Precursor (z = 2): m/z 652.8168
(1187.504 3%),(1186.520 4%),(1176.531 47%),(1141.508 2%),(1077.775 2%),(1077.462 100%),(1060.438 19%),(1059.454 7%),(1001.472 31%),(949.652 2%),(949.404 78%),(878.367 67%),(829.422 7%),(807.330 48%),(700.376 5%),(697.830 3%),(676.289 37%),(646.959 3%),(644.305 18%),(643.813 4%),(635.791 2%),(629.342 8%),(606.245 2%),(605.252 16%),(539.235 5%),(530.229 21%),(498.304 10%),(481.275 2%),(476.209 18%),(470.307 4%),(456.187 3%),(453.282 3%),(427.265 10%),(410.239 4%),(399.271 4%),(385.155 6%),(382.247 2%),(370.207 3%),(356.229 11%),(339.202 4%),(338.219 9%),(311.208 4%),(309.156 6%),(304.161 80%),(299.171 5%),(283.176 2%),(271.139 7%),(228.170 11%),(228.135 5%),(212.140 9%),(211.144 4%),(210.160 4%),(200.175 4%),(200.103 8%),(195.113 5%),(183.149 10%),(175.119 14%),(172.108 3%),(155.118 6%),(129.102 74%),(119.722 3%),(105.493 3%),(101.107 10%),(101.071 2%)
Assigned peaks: [(101.071, "imm. Q"), (101.107, "a1"), (172.108, "int(QA-CO)"), (175.119, "y1"), (200.103, "int(QA)"), (200.175, "a2"), (210.160, "b2-H2O"), (211.144, "b2-NH3"), (228.135, "int(VQ)"), (228.170, "b2"), (271.139, "int(QAA)"), (299.171, "int(VQA)"), (304.161, "y2"), (338.219, "b3-H2O"), (339.202, "b3-NH3"), (356.229, "b3"), (370.207, "int(VQAA)"), (399.271, "a4"), (410.239, "b4-NH3"), (427.265, "b4"), (470.307, "a5"), (476.209, "y4"), (481.275, "b5-NH3"), (498.304, "b5"), (530.229, "y10-H2O(2+)"), (539.235, "y10(2+)"), (605.252, "y5"), (629.342, "b6"), (643.813, "prec-H2O(2+)"), (644.305, "prec-NH3(2+)"), (676.289, "y6"), (700.376, "b7"), (807.330, "y7"), (829.422, "b8"), (878.367, "y8"), (949.404, "y9"), (1001.472, "b10"), (1059.454, "y10-H2O"), (1060.438, "y10-NH3"), (1077.462, "y10"), (1176.531, "y11")]
Interpretation: KVQAAMAEGDER, 99%
PTMs: none | Monoisotopic mass: 1303.6190 Da | Error: -0.0 ppm | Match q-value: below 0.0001 | Protein: ROK family protein (Amuc_0590, B2UPF0) | Measured neutral mass: 1303.619 Da | Order not shown by the fragments: G9-D10

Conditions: The sample under study is from Akkermansia muciniphila ATCC BAA-835. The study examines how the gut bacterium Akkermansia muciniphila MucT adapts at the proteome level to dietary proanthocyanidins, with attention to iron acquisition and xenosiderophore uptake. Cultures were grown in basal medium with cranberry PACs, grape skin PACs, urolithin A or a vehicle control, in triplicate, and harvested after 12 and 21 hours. Sample details: strain: MucT (ATCC BAA-835); material: cells; medium: basal medium; treatment: vehicle control; time: 21 h. The protein sample was treated with trypsin for digestion. The peptide ions were fragmented by HCD; the mass spectrometer was Orbitrap Exploris 480.